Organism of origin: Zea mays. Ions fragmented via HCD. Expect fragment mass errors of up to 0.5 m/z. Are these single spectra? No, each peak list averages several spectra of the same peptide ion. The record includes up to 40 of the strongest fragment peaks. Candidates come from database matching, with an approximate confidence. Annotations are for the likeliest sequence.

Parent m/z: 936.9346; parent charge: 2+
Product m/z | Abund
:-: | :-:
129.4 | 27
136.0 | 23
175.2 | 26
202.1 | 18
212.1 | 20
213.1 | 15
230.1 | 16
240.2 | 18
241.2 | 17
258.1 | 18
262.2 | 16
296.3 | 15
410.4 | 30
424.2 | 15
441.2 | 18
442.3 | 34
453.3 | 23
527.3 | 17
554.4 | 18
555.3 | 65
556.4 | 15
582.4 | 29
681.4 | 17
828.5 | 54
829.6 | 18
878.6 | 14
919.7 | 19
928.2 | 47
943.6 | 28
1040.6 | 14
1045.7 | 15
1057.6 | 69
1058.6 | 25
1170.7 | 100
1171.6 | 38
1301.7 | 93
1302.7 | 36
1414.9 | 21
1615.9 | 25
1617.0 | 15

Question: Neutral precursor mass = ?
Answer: 1871.855 Da, the result of (m/z minus 1.00728) times 2.

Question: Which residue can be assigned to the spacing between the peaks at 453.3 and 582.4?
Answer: Peak-to-peak difference 129.1; matches glutamate (E), residue mass 129.0.

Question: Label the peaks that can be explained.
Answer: y1 +R at 175.2 | y3 +MF at 453.3 | y4 +E at 582.4 | y5 +V at 681.4 | y6 +F at 828.5 | y7 +D at 943.6 | y8 +N at 1057.6 | y9 +L at 1170.7 | y10 +M at 1301.7 | y11 +L at 1414.9 | y13 +SN at 1615.9 | b2 +QE at 258.1 | y8-NH3 at 1040.6 | b2-H2O at 240.2 | b4-H2O at 441.2 | b4-NH3 at 442.3 | b5-H2O at 554.4 | b5-NH3 at 555.3 | a2 at 230.1 | parent-H2O++ at 928.2 | b5-NH3 M+1 at 556.4 | y6 M+1 at 829.6 | y8 M+1 at 1058.6 | y9 M+1 at 1171.6 | y10 M+1 at 1302.7 | y13 M+1 at 1617.0

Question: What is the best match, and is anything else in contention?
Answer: QESNLMLNDFVEMFR
Certainty: 99%